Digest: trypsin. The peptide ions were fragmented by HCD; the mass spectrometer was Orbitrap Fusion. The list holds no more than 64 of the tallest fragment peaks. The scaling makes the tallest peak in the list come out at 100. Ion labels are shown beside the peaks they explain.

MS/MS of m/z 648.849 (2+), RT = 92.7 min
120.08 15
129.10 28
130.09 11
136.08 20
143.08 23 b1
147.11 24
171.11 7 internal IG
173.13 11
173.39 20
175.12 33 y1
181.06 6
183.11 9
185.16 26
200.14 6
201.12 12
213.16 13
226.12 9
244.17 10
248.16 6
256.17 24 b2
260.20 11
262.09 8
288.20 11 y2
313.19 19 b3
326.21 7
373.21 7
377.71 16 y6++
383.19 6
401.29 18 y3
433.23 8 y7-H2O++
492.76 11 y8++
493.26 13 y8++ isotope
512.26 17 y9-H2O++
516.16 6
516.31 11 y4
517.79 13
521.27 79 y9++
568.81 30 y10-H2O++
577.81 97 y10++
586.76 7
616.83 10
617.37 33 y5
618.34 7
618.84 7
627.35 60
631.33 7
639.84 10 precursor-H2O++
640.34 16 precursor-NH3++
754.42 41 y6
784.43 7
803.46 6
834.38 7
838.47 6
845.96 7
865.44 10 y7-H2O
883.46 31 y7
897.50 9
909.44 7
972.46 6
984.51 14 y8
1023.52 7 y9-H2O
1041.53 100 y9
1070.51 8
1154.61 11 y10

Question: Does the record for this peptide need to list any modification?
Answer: Yes; carbamylation on the N-terminus.

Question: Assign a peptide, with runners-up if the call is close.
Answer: (+43.01)-VIGTEHTDIIR, highly likely, 85%

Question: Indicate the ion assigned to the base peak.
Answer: The annotation at m/z 1041.53 is y9, which stands for the last 9 residues (GTEHTDIIR), charge 1+.

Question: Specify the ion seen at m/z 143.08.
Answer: m/z 143.08 is due to b1, that is, the first residue (V), charge 1+.

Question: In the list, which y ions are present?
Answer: y1, y2, y3, y4, y5, y6, y7, y8, y9 and y10.

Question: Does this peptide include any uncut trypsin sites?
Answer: There are none.